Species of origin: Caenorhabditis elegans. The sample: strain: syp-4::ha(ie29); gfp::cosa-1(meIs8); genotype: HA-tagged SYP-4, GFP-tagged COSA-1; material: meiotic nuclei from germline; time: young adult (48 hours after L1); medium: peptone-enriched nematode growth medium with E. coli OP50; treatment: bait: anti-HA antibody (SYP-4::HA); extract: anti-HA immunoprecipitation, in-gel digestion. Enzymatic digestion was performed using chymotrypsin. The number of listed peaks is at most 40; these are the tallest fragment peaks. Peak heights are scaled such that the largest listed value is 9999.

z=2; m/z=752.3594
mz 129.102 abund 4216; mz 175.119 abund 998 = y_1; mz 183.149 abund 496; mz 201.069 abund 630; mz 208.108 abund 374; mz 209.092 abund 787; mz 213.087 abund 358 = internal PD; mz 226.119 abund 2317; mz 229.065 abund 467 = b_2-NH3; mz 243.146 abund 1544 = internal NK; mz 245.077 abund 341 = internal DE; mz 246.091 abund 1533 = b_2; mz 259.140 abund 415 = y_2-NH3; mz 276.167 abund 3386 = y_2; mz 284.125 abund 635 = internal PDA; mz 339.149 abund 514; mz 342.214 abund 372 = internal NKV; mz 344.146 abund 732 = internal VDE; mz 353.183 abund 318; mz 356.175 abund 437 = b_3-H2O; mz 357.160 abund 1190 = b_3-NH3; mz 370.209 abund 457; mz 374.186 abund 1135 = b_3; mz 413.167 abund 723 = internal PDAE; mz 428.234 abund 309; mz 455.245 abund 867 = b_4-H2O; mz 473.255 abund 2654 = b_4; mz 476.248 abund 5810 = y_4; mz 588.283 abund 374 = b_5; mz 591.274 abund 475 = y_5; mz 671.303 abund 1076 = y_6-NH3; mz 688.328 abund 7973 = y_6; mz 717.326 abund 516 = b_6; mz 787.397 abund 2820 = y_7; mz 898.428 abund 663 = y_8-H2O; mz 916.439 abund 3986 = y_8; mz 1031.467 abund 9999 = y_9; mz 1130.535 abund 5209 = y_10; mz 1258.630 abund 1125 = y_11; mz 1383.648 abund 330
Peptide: MNKVDEVPDAETR, very high
Chemical formula: C61H102N18O24S
Calculated mass: 1502.7035 Da
Precursor error: +0.5 ppm
Explained intensity: 84%
Bonds covered: 10 of 12
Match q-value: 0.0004
Observed mass: 1502.704 Da
Peptide ends: one end was not made by the enzyme
Order not fixed by the main ion series: M1-N2, A10-E11